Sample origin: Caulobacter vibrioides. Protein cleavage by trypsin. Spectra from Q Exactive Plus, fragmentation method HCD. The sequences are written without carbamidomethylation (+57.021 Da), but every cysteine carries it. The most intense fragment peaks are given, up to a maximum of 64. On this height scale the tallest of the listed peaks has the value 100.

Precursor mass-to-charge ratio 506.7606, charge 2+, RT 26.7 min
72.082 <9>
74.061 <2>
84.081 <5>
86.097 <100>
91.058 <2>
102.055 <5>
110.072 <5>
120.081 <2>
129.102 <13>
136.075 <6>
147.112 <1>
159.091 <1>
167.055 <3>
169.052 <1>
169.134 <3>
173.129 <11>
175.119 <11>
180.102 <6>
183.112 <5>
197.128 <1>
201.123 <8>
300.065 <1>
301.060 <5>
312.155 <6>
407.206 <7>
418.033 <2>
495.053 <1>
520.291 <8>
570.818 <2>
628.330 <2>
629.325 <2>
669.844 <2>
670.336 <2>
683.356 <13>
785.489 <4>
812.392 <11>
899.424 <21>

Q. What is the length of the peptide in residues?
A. Number of residues: 8.

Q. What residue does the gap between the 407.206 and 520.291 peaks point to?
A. Observed 113.085, residue mass 113.084, matched to leucine or isoleucine (L/I).

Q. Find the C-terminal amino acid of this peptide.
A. Arginine (R).

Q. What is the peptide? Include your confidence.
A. ISEYIMTR (99%)

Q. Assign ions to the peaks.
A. 86.097 Imm-L/I, 899.424 y7, 683.356 y5, 812.392 y6, 175.119 y1, 173.129 a2, 201.123 b2, 520.291 y4, 407.206 y3, 136.075 Imm-Y, 312.155 b3-H2O, 102.055 Imm-E, 183.112 b2-H2O, 74.061 Imm-T

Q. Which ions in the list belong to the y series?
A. y1, y3, y4, y5, y6 and y7.

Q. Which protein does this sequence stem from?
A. Phosphoribosylaminoimidazole-succinocarboxamide synthase 1 (purC1, Q9A5F9), residues 54 to 61.

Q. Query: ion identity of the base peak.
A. The m/z 86.097 peak is Imm-L/I, meaning the immonium ion of leucine or isoleucine.

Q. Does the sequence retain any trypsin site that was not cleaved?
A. Count: 0.